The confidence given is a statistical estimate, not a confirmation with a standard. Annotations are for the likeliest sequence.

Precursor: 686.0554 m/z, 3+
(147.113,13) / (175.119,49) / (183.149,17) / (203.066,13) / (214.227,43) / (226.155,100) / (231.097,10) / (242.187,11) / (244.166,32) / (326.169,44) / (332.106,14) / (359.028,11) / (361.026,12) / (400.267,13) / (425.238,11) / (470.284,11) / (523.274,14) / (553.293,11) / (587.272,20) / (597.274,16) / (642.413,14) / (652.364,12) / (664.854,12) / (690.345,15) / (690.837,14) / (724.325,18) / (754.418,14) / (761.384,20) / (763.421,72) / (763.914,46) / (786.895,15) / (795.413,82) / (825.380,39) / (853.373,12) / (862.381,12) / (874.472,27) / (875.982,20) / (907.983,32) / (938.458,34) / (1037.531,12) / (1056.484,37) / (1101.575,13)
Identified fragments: 175.119 y1 +R; 587.272 y4 +HM[Oxidation]Q; 724.325 y5 +H; 825.380 y6 +T; 938.458 y7 +I; 1037.531 y8 +V; 690.345 y11++ +DVQ; 795.413 y13++ +PI; 907.983 y15++ +PK; 242.187 b2 +IK; 523.274 y4-CH4SO; 761.384 y6-CH4SO; 786.895 y13-NH3++; 326.169 PID internal; 425.238 PIDV internal; 652.364 PIDVQV internal
Interpretation: IKPKPIDVQVITHHM[Oxidation]QR (0.99)
Formula: C91H154N28O24S; Calculated monoisotopic mass: 2055.1411 Da; Matched intensity: 41%; Source protein: Actin-related protein 3 (DPMN_061012, A0A9D4C722); Location: 358-374; Residues whose order the peaks leave open: I1-K2, P3-K4, P5-I6, D7-Q9, H14-Q16

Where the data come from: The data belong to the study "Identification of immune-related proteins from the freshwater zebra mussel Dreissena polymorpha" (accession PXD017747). This one is from Dreissena polymorpha. Proteins were cut into peptides with trypsin. The spectra were recorded on Q Exactive HF.